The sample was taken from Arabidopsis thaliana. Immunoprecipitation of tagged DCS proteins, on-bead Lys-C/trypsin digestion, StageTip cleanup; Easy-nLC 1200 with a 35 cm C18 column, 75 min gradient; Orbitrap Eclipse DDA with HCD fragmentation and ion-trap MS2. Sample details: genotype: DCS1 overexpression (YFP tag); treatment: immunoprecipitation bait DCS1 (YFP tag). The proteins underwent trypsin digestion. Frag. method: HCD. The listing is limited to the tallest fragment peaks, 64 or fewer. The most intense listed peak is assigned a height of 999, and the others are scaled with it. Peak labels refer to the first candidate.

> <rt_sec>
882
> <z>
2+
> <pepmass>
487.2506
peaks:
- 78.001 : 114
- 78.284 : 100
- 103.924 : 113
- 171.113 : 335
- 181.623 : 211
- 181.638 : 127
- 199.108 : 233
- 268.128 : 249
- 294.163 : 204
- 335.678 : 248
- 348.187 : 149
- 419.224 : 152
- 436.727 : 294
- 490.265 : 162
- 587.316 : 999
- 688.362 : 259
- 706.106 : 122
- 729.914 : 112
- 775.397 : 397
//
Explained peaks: 348.19 -> y(4) | 419.22 -> y(5) | 490.27 -> y(6) | 587.32 -> y(7) | 294.16 -> y(7)++ | 688.36 -> y(8) | 775.40 -> y(9) | 436.73 -> y(10)++ | 199.11 -> b(2) | 335.68 -> y(8)-H2O++ | 268.13 -> b(3)-H2O | 171.11 -> a(2)
Possible sequences:
- TPSTPAAGGSK, 99%
Modified residues: none | Formula: C40H68N12O16 | Calculated monoisotopic mass: 972.4876 Da | Explained intensity: 80% | Bond coverage: 7 of 10 | Neutral mass: 972.487 Da | Stretches of unproven order: G8-K11